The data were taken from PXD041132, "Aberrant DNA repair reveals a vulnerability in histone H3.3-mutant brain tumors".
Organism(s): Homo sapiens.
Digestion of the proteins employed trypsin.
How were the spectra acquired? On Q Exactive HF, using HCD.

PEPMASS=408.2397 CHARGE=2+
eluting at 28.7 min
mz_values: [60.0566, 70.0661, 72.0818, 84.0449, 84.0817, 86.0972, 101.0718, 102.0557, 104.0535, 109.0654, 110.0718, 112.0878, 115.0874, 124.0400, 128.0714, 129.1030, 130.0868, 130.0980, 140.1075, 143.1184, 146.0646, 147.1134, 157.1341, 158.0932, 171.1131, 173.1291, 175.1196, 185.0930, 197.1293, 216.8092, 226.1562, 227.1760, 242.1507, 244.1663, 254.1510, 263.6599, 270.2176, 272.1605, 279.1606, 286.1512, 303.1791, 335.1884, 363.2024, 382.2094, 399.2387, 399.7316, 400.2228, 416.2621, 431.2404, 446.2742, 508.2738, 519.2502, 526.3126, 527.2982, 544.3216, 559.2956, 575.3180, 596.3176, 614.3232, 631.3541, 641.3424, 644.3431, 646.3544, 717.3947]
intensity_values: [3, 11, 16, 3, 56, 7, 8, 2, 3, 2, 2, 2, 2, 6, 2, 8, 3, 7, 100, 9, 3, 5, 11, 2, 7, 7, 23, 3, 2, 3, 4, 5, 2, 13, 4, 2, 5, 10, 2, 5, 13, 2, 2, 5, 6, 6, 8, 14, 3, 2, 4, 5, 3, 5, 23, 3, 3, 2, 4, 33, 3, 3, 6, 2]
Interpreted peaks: [(84.0449, "immonium Q-NH3"), (86.0972, "immonium L/I"), (101.0718, "immonium Q"), (112.0878, "immonium R-NH3"), (157.1341, "a1"), (158.0932, "y1-NH3"), (175.1196, "y1"), (242.1507, "int(GLA)"), (244.1663, "a2"), (254.1510, "b2-H2O"), (272.1605, "b2"), (382.2094, "b3-H2O"), (399.2387, "precursor-H2O++"), (399.7316, "precursor-NH3++"), (400.2228, "b3"), (416.2621, "y4"), (527.2982, "y5-NH3"), (544.3216, "y5"), (614.3232, "y6-NH3"), (631.3541, "y6")]
Best hit: K[+56.0262]SQGLAR
Match confidence: medium, 80%
Other contenders: K[+56.0262]SQLGAR (very low, 10%)